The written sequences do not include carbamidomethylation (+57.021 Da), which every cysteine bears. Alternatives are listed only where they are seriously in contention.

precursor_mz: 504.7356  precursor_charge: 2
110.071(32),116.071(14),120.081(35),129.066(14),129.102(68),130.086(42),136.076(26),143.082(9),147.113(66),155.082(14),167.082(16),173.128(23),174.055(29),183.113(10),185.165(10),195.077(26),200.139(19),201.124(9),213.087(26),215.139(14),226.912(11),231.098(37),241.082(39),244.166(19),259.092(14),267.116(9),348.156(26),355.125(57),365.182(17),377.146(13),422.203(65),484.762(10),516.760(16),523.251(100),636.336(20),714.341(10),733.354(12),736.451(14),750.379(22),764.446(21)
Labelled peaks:
- y1 +K, 147.113
- y2 +W[Dioxidation], 365.182
- y3 +G, 422.203
- y4 +T, 523.251
- y5 +L, 636.336
- y6 +N, 750.379
- b2 +EE, 259.092
- y1-H2O, 129.102
- y1-NH3, 130.086
- y2-NH3, 348.156
- y6-NH3, 733.354
- b2-H2O, 241.082
- b3-H2O, 355.125
- a2, 231.098
- int. LT, 215.139
- int. TGW[Dioxidation], 377.146
Top candidate: EENLTGW[Dioxidation]K
ID confidence: fairly confident
Runners-up: none in contention
PTMs: dioxidation on W7
Chemical formula: C43H65N11O17
Monoisotopic mass: 1007.4560 Da
From protein: 70 kDa neurofilament protein (Q01241)
Order not fixed by the main ion series: none

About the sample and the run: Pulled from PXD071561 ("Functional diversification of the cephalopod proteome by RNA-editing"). Biological source: Doryteuthis pealeii. The peptides come from proteins digested with trypsin. Spectra from Orbitrap Exploris 480, fragmentation method HCD.